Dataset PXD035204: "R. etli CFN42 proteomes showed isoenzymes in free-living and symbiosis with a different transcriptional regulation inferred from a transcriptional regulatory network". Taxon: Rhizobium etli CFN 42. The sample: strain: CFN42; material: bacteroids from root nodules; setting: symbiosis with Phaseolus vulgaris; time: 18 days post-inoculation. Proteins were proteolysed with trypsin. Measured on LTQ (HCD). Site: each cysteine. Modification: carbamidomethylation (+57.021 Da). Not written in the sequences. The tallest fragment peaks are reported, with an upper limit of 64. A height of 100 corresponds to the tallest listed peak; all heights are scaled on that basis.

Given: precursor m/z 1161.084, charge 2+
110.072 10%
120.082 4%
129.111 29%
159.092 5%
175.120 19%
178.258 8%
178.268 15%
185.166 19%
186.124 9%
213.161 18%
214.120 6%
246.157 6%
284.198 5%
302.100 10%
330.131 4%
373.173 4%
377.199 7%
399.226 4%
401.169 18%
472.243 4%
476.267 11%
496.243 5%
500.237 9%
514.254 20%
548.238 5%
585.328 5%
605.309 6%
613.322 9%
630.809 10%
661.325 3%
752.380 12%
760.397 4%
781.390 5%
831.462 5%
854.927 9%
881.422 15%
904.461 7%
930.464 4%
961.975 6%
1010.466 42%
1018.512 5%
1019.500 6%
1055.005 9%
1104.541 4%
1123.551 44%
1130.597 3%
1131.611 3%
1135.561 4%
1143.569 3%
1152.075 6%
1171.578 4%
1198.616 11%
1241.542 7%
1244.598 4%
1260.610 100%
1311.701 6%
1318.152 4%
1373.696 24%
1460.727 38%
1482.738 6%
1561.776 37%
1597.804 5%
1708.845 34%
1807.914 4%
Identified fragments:
y1+ +R	175.120
y2+ +A	246.157
y3+ +M	377.199
y4+ +V	476.267
y5+ +E	605.309
y6+ +F	752.380
y7+ +E	881.422
y8+ +E	1010.466
y9+ +I	1123.551
y10+ +H	1260.610
y10++	630.809
y11+ +I	1373.696
y12+ +S	1460.727
y13+ +T	1561.776
y13++	781.390
y14+ +F	1708.845
y14++	854.927
y15+ +V	1807.914
y15++	904.461
y16++ +D	961.975
y18++ +AD	1055.005
y19++ +V	1104.541
b2+ +IV	213.161
b3+ +A	284.198
b4+ +D	399.226
b5+ +D	514.254
b6+ +V	613.322
b7+ +F	760.397
b11+	1198.616
b12+ +I	1311.701
b5-H2O+	496.243
b9-H2O+	930.464
a2+	185.166
a6+	585.328
precursor-H2O++	1152.075
int(ADD)	302.100
int(DDV)	330.131
int(VADD)	401.169
imm. H	110.072
imm. F	120.082
Interpretation: IVADDVFTSIHIEEFEVMAR (99%)
PTMs: none; Formula: C104H161N25O33S; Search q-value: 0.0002; Taxon: Rhizobium etli